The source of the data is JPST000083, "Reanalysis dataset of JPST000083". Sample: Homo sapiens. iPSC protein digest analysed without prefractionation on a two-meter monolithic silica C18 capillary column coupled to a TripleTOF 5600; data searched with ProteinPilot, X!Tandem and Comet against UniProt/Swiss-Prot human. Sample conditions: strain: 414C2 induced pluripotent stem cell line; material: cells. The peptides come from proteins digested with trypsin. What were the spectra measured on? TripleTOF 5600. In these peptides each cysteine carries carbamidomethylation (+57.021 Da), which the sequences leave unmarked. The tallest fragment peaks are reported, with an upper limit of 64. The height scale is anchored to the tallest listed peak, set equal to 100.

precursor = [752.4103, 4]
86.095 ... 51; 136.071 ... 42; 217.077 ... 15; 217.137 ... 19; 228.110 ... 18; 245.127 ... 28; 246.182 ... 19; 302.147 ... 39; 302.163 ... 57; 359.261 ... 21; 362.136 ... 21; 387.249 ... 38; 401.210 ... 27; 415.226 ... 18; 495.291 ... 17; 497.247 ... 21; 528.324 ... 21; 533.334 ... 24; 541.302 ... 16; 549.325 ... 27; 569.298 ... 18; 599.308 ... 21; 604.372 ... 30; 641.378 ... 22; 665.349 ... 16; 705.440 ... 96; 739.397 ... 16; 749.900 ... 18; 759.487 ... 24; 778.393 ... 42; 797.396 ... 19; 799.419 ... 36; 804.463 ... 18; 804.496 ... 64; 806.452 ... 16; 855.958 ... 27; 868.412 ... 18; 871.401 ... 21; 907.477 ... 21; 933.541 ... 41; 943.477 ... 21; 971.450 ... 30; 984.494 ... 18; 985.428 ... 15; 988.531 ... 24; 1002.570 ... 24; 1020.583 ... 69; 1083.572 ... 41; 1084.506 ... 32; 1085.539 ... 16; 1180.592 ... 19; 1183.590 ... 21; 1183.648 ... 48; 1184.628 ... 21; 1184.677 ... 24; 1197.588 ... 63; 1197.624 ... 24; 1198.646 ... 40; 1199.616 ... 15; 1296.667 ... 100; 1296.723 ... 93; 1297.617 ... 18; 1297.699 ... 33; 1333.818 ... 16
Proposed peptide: VNSEQEHFLIVPFGLLYSEVTASSLVK
Conf.: strong
Modifications: none | Theoretical neutral mass: 3005.5750 Da | Precursor error: +12.3 ppm | Cleavages seen: 13 of 26 | Protein: Alpha-adducin (ADD1, P35611) | Taxon: Homo sapiens | Order not fixed by the main ion series: V1-L9, P12-G14, V20-T21, V26-K27
Annotated peaks:
immonium L/I 86.10
y2 246.18
y3 359.26
internal PFGLL 528.32
y5 533.33
b10^2 599.31
y6 604.37
b14^2 799.42
y8 804.50
b15^2 855.96
y9 933.54
y10-H2O 1002.57
y10 1020.58
b9 1084.51
b10-NH3 1180.59
y11 1183.65
b10 1197.59
b11 1296.67
y12 1296.72